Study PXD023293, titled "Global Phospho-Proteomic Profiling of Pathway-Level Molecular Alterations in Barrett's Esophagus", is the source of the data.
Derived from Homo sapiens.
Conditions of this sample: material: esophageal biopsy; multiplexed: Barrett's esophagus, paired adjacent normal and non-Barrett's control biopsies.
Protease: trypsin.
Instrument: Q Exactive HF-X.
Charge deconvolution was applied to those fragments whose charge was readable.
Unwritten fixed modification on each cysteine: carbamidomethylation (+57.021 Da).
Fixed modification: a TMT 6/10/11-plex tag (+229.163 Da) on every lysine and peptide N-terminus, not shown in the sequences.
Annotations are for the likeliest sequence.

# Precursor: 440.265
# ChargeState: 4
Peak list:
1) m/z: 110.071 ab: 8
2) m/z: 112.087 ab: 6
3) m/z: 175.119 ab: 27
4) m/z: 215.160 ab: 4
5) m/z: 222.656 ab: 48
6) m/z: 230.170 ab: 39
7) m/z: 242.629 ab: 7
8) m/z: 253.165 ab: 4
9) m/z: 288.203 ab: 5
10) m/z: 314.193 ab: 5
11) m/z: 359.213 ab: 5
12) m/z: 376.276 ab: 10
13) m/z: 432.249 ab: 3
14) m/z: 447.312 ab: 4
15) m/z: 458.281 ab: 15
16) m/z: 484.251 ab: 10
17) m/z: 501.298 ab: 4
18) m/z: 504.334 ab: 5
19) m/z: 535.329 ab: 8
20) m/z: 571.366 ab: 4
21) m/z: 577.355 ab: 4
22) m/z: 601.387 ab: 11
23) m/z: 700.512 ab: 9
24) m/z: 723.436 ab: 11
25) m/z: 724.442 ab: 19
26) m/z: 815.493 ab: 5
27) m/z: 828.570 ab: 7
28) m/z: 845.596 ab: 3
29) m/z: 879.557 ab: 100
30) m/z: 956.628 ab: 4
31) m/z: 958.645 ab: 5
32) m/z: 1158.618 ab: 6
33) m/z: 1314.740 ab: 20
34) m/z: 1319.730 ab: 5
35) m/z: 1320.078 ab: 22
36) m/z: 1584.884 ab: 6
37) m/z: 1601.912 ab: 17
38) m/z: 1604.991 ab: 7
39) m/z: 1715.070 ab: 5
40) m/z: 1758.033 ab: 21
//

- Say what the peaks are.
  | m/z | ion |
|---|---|
| 112.087 | immonium R-NH3 |
| 175.119 | y1 |
| 222.656 | y3 2+ |
| 230.170 | whole tag |
| 314.193 | y2-NH3 |
| 700.512 | b2 |
| 828.570 | b3 |
| 956.628 | b4 |
| 1314.740 | b7 |
| 1758.033 | precursor |

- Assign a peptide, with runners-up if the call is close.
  {"LKQQNEDLRR": "99%"}